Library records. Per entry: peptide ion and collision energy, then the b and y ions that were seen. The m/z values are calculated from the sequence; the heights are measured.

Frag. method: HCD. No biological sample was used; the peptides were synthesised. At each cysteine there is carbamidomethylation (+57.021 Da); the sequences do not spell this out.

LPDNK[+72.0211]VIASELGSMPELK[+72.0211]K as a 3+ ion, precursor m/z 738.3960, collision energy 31
147.113 : 15 (y1+)
211.144 : 2 (b2+)
295.181 : 1 (y4++)
320.669 : 2 (b5++)
326.171 : 16 (b3+)
343.708 : 5 (y5++)
347.229 : 12 (y2+)
370.203 : 9 (b6++)
409.228 : 3 (y6++)
426.745 : 4 (b7++)
440.214 : 14 (b4+)
460.313 : 11 (y3+)
462.263 : 6 (b8++)
505.779 : 1 (b9++)
640.330 : 9 (b5+)
655.354 : 1 (b12++)
686.408 : 40 (y5+)
739.398 : 100 (b6+)
817.449 : 6 (y6+)
852.483 : 11 (b7+)
887.487 : 1 (y15++)
904.481 : 6 (y7+)
923.520 : 5 (b8+)
944.508 : 1 (y16++)
961.502 : 25 (y8+)
1034.038 : 1 (b18++)
1074.586 : 3 (y9+)
1139.594 : 7 (b10+)
1252.678 : 1 (b11+)
1361.698 : 1 (y12+)
1396.732 : 1 (b13+)
1527.772 : 1 (b14+)

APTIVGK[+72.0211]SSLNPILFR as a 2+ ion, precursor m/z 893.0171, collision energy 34
169.097 : 9 (b2+)
175.119 : 7 (y1+)
270.145 : 29 (b3+)
322.187 : 6 (y2+)
383.229 : 17 (b4+)
435.271 : 6 (y3+)
482.297 : 5 (b5+)
539.319 : 2 (b6+)
548.355 : 1 (y4+)
645.408 : 17 (y5+)
739.435 : 2 (b7+)
759.451 : 10 (y6+)
826.467 : 1 (b8+)
857.499 : 1 (y15++)
872.535 : 7 (y7+)
913.499 : 1 (b9+)
959.567 : 17 (y8+)
1046.599 : 44 (y9+)
1140.626 : 1 (b11+)
1237.679 : 1 (b12+)
1246.715 : 17 (y10+)
1303.737 : 100 (y11+)
1402.805 : 53 (y12+)
1515.889 : 8 (y13+)
1616.937 : 10 (y14+)

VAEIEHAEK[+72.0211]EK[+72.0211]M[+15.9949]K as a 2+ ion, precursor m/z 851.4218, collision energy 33
147.113 : 52 (y1+)
171.113 : 79 (b2+)
294.148 : 33 (y2+)
300.155 : 100 (b3+)
413.239 : 21 (b4+)
494.264 : 23 (y3+)
542.282 : 12 (b5+)
580.784 : 30 (y8++)
604.793 : 6 (b10++)
623.307 : 17 (y4+)
645.306 : 6 (y9++)
679.341 : 38 (b6+)
701.848 : 15 (y10++)
704.851 : 8 (b11++)
750.378 : 36 (b7+)
766.369 : 12 (y11++)
801.888 : 23 (y12++)
823.423 : 22 (y5+)
879.421 : 31 (b8+)
952.466 : 24 (y6+)
1023.503 : 44 (y7+)
1079.537 : 46 (b9+)
1160.562 : 47 (y8+)
1208.579 : 60 (b10+)
1289.604 : 28 (y9+)
1408.695 : 28 (b11+)
1555.731 : 8 (b12+)

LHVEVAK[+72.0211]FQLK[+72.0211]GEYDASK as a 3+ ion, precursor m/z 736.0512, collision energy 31
147.113 : 57 (y1+)
234.145 : 11 (y2+)
240.134 : 1 (b4++)
251.150 : 15 (b2+)
305.182 : 16 (y3+)
325.187 : 3 (b6++)
350.219 : 7 (b3+)
420.209 : 12 (y4+)
425.245 : 14 (b7++)
479.261 : 21 (b4+)
485.230 : 31 (y8++)
498.779 : 9 (b8++)
578.330 : 24 (b5+)
583.272 : 23 (y5+)
649.367 : 46 (b6+)
712.315 : 8 (y6+)
769.336 : 100 (y7+)
812.441 : 3 (b13++)
849.483 : 55 (b7+)
893.972 : 7 (b14++)
969.452 : 80 (y8+)
996.551 : 20 (b8+)
1082.536 : 51 (y9+)
1124.610 : 19 (b9+)
1210.595 : 3 (y10+)
1237.694 : 10 (b10+)

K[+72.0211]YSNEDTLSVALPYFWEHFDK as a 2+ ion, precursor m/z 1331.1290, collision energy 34
147.113 : 10 (y1+)
364.187 : 25 (b2+)
409.208 : 29 (y3+)
451.219 : 22 (b3+)
546.267 : 65 (y4+)
565.262 : 12 (b4+)
675.310 : 27 (y5+)
694.304 : 14 (b5+)
861.389 : 31 (y6+)
1008.457 : 26 (y7+)
1268.573 : 100 (y9+)
1381.658 : 25 (y10+)
1452.695 : 24 (y11+)
1551.763 : 14 (y12+)
1638.795 : 24 (y13+)

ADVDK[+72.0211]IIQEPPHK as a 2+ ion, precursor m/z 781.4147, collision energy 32
147.113 : 17 (y1+)
187.071 : 7 (b2+)
284.172 : 13 (y2+)
286.140 : 14 (b3+)
381.224 : 6 (y3+)
401.167 : 8 (b4+)
478.277 : 100 (y4+)
591.306 : 1 (b10++)
601.283 : 16 (b5+)
607.320 : 5 (y5+)
708.362 : 1 (b12++)
714.367 : 19 (b6+)
735.378 : 15 (y6+)
745.896 : 3 (y12++)
848.462 : 54 (y7+)
961.547 : 32 (y8+)
1084.552 : 4 (b9+)
1161.663 : 10 (y9+)
1276.690 : 13 (y10+)

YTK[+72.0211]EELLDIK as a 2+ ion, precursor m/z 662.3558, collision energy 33
147.113 : 100 (y1+)
260.197 : 93 (y2+)
265.118 : 23 (b2+)
375.224 : 43 (y3+)
465.234 : 11 (b3+)
488.308 : 33 (y4+)
580.824 : 24 (y9++)
594.277 : 7 (b4+)
601.392 : 27 (y5+)
723.320 : 6 (b5+)
730.435 : 41 (y6+)
836.404 : 5 (b6+)
859.477 : 96 (y7+)
1059.593 : 95 (y8+)
1160.641 : 33 (y9+)
1177.599 : 8 (b9+)

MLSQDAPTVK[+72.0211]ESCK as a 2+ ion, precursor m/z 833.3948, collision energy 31
147.113 : 10 (y1+)
245.132 : 100 (b2+)
332.164 : 28 (b3+)
394.175 : 11 (y3+)
460.222 : 24 (b4+)
572.289 : 7 (b10++)
575.249 : 33 (b5+)
646.286 : 9 (b6+)
667.816 : 4 (y11++)
844.387 : 1 (b8+)
1143.571 : 3 (b10+)

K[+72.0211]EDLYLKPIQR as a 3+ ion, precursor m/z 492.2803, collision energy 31
175.119 : 11 (y1+)
257.161 : 25 (y4++)
279.642 : 1 (b4++)
303.178 : 7 (y2+)
321.208 : 7 (y5++)
330.166 : 10 (b2+)
361.174 : 1 (b5++)
377.750 : 1 (y6++)
416.262 : 6 (y3+)
445.193 : 15 (b3+)
459.282 : 7 (y7++)
513.314 : 100 (y4+)
515.824 : 7 (y8++)
530.290 : 6 (b8++)
558.277 : 12 (b4+)
573.338 : 18 (y9++)
586.832 : 1 (b9++)
637.859 : 16 (y10++)
641.409 : 20 (y5+)
721.340 : 8 (b5+)
754.493 : 10 (y6+)
834.424 : 2 (b6+)
917.557 : 4 (y7+)
1059.572 : 1 (b8+)

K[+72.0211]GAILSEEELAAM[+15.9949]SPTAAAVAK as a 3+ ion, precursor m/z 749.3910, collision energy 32
147.113 : 69 (y1+)
218.150 : 52 (y2+)
258.145 : 24 (b2+)
317.218 : 21 (y3+)
329.182 : 45 (b3+)
364.719 : 33 (y8++)
386.216 : 2 (b7++)
388.255 : 29 (y4+)
442.266 : 64 (b4+)
450.737 : 16 (b8++)
459.293 : 9 (y5+)
555.350 : 36 (b5+)
571.801 : 40 (b10++)
609.332 : 4 (y13++)
631.377 : 19 (y7+)
642.382 : 2 (b6+)
642.838 : 10 (b12++)
673.853 : 24 (y14++)
728.430 : 100 (y8+)
738.374 : 6 (y15++)
771.425 : 12 (b7+)
815.462 : 95 (y9+)
846.411 : 2 (y17++)
858.922 : 11 (b16++)
894.440 : 6 (b17++)
900.467 : 48 (b8+)
962.498 : 52 (y10+)
1023.525 : 1 (y21++)
1029.510 : 87 (b9+)
1033.535 : 56 (y11+)
1104.572 : 18 (y12+)
1142.594 : 15 (b10+)
1213.631 : 11 (b11+)
1217.656 : 6 (y13+)
1284.668 : 3 (b12+)
1431.704 : 3 (b13+)
1475.741 : 3 (y15+)

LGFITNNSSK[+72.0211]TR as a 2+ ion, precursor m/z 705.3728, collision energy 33
171.113 : 5 (b2+)
175.119 : 7 (y1+)
276.167 : 5 (y2+)
318.181 : 34 (b3+)
431.265 : 1 (b4+)
476.283 : 3 (y3+)
490.244 : 2 (y8++)
563.315 : 10 (y4+)
646.356 : 1 (b6+)
650.347 : 18 (y5+)
764.390 : 19 (y6+)
878.433 : 40 (y7+)
979.480 : 100 (y8+)
1092.564 : 22 (y9+)
1239.633 : 2 (y10+)
1296.654 : 6 (y11+)

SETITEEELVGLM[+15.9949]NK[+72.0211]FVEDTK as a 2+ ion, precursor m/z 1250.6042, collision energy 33
147.113 : 19 (y1+)
217.082 : 18 (b2+)
248.160 : 45 (y2+)
318.130 : 38 (b3+)
363.187 : 26 (y3+)
492.230 : 43 (y4+)
532.261 : 15 (b5+)
591.298 : 30 (y5+)
738.367 : 59 (y6+)
790.346 : 14 (b7+)
919.389 : 35 (b8+)
1052.526 : 18 (y8+)
1199.561 : 35 (y9+)
1312.645 : 16 (y10+)
1369.667 : 100 (y11+)
1468.735 : 33 (y12+)

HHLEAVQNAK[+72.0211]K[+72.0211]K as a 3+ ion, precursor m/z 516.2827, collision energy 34
147.113 : 10 (y1+)
259.130 : 11 (b4++)
275.125 : 41 (b2+)
294.648 : 33 (b5++)
309.695 : 4 (y4++)
344.182 : 4 (b6++)
347.229 : 48 (y2+)
366.716 : 2 (y5++)
388.209 : 12 (b3+)
408.212 : 2 (b7++)
465.233 : 2 (b8++)
517.252 : 23 (b4+)
547.345 : 39 (y3+)
588.289 : 100 (b5+)
618.382 : 34 (y4+)
687.357 : 44 (b6+)
732.425 : 56 (y5+)
815.416 : 6 (b7+)
860.484 : 17 (y6+)
929.459 : 1 (b8+)
1000.496 : 3 (b9+)

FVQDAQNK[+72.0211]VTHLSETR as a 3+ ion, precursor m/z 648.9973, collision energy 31
175.119 : 48 (y1+)
247.144 : 58 (b2+)
276.167 : 65 (y2+)
371.696 : 13 (y6++)
375.203 : 28 (b3+)
405.209 : 4 (y3+)
422.220 : 14 (y7++)
471.754 : 12 (y8++)
490.230 : 5 (b4+)
492.241 : 45 (y4+)
571.812 : 7 (y9++)
602.304 : 10 (b10++)
605.325 : 64 (y5+)
628.833 : 42 (y10++)
692.863 : 16 (y11++)
727.375 : 12 (b12++)
728.381 : 93 (y12++)
742.384 : 28 (y6+)
785.895 : 100 (y13++)
803.368 : 5 (b7+)
835.413 : 2 (b14++)
843.432 : 83 (y7+)
849.924 : 73 (y14++)
899.458 : 18 (y15++)
942.500 : 50 (y8+)
1003.484 : 1 (b8+)
1142.616 : 15 (y9+)
1256.659 : 22 (y10+)
1384.718 : 1 (y11+)